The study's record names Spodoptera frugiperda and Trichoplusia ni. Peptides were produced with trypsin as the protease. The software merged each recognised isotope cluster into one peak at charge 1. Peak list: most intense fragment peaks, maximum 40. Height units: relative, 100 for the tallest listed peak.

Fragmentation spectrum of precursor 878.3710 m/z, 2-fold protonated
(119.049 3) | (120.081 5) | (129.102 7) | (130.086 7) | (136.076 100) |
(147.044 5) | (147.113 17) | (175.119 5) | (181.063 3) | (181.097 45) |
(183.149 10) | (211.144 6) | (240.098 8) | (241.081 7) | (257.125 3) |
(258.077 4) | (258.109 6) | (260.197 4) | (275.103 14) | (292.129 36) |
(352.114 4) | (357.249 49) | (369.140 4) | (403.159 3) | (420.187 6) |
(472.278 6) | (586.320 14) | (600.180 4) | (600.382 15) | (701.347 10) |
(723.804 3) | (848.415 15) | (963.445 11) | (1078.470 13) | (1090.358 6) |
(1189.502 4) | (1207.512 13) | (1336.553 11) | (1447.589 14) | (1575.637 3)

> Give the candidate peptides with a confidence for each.
YQQEEDDFDNDPIK [0.99]

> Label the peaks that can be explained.
imm. Y: 136.076
y3+: 357.249
b2+: 292.129
y1+: 147.113
y7+: 848.415
b2-NH3+: 275.103
y5+: 586.320
y12-NH3+: 1447.589
y9+: 1078.470
y10+: 1207.512
y8+: 963.445
y11+: 1336.553
int(PI-CO): 183.149
y6+: 701.347
int(QE-H2O): 240.098
y1-NH3+: 130.086
y1-H2O+: 129.102
int(QE): 258.109
int(PI): 211.144
y4+: 472.278
b3+: 420.187
imm. F: 120.081
y10-H2O+: 1189.502
y2+: 260.197
y12-H2O++: 723.804
int(QQ): 257.125
y13-NH3+: 1575.637
b3-NH3+: 403.159

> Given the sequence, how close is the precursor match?
+0.2 ppm, based on a calculated m/z of 878.3708.